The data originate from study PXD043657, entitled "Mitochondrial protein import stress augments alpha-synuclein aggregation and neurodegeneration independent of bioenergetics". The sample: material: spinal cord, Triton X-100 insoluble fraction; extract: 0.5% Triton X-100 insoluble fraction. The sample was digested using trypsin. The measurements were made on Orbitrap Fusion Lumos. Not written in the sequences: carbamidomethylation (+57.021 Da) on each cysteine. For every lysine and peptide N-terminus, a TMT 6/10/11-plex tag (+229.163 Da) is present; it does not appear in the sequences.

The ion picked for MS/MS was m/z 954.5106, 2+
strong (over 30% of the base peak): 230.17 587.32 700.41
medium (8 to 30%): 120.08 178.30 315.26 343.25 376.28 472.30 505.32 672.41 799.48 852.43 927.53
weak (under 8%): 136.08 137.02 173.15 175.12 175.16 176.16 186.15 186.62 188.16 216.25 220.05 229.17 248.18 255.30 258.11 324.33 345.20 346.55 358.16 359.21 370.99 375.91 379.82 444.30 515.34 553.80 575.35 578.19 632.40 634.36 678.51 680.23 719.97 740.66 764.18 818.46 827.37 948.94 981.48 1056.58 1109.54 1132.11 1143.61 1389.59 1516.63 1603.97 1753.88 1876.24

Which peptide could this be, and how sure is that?
LEDLVQESMEEK
Confidence: 99%

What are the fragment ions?
230.17 intact tag; 258.11 internal QE; 315.26 a1; 343.25 b1; 358.16 internal EDL; 376.28 y1; 444.30 a2; 472.30 b2; 505.32 y2; 587.32 b3; 634.36 y3; 672.41 a4; 700.41 b4; 799.48 b5; 852.43 y5; 927.53 b6; 981.48 y6; 1056.58 b7; 1109.54 y7; 1143.61 b8

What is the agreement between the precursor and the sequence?
Theoretical m/z 954.5054; mass error +5.4 ppm.

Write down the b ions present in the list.
b1, b2, b3, b4, b5, b6, b7 and b8.

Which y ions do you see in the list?
y1, y2, y3, y5, y6 and y7.